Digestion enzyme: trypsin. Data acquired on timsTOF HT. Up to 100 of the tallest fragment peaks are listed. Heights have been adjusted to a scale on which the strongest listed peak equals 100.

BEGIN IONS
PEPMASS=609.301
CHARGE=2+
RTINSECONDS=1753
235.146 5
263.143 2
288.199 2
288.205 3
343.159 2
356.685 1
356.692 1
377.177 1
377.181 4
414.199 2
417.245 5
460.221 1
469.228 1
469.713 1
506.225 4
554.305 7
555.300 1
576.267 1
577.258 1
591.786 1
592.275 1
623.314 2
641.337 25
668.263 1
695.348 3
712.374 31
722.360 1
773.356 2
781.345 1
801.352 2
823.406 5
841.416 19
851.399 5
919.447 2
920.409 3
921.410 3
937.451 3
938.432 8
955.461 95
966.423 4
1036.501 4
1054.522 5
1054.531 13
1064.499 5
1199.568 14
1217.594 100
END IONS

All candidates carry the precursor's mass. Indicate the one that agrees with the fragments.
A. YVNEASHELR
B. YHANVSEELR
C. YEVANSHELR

Answer: A

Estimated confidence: very strong, 99%
Peak labels:
a2: 235.15
y2: 288.21
internal VNE: 343.16
y6++: 356.69
b3: 377.18
internal VNEA: 414.20
y3: 417.25
y8-H2O++: 469.23
b4: 506.23
y4: 554.31
b5: 577.26
y5: 641.34
y6-NH3: 695.35
y6: 712.37
a7: 773.36
b7: 801.35
y7-H2O: 823.41
y7: 841.42
y8-H2O: 937.45
y8-NH3: 938.43
y8: 955.46
y9: 1054.53
precursor: 1217.59